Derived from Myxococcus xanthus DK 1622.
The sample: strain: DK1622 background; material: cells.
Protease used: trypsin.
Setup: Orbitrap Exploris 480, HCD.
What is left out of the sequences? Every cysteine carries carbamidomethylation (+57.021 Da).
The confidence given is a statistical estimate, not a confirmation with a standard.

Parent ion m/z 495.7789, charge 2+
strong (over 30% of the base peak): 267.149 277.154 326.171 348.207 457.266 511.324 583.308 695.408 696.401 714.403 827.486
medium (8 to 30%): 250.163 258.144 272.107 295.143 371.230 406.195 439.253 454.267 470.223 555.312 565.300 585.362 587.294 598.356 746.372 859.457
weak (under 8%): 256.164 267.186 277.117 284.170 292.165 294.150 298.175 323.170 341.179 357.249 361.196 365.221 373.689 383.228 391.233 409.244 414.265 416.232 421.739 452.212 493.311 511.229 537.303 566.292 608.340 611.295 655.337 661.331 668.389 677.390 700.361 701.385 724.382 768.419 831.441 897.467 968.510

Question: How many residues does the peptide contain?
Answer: 8 amino acid residues.

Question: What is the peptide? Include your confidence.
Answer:
  YLEKPDLL (confidence 99%)

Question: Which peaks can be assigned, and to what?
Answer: 258.144 (int(EK)); 277.154 (b2); 326.171 (int(PDL)); 341.179 (int(KPD)); 371.230 (int(LEK)); 373.689 (b6^2+); 406.195 (b3); 439.253 (y4-H2O); 454.267 (int(KPDL)); 457.266 (y4); 470.223 (int(EKPD)); 585.362 (y5); 714.403 (y6); 746.372 (b6); 827.486 (y7); 859.457 (b7)

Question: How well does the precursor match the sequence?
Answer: Error in ppm: -0.1 (calculated m/z 495.7790).

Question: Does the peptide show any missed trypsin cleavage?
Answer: No missed sites.